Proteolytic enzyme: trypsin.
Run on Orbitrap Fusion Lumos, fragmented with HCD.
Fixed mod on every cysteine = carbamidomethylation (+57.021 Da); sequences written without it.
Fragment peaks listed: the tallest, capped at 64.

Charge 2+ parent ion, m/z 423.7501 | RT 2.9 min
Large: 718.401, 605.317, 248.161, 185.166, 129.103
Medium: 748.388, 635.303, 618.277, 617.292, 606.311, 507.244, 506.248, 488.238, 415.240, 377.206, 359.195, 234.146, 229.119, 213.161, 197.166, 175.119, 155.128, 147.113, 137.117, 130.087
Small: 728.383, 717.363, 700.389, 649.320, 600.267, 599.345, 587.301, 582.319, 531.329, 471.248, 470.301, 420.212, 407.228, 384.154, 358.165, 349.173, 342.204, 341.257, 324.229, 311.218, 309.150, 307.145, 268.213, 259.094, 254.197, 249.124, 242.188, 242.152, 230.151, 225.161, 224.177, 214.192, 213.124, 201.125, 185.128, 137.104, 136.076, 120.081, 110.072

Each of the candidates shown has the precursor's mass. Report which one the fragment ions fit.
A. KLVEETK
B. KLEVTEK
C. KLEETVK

Answer: A
b and y ions matched to peaks: 11 for A, 7 for B and 5 for C.

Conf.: confident, 99%
What each peak is: 147.113 -> y1, 248.161 -> y2, 377.206 -> y3, 506.248 -> y4, 605.317 -> y5, 718.401 -> y6, 242.188 -> b2, 341.257 -> b3, 470.301 -> b4, 599.345 -> b5, 700.389 -> b6, 129.103 -> y1-H2O, 130.087 -> y1-NH3, 230.151 -> y2-H2O, 359.195 -> y3-H2O, 488.238 -> y4-H2O, 587.301 -> y5-H2O, 224.177 -> b2-H2O, 225.161 -> b2-NH3, 324.229 -> b3-NH3, 582.319 -> b5-NH3, 214.192 -> a2, 415.240 -> p-NH3++, 342.204 -> int(LVE), 358.165 -> int(VEE), 471.248 -> int(LVEE)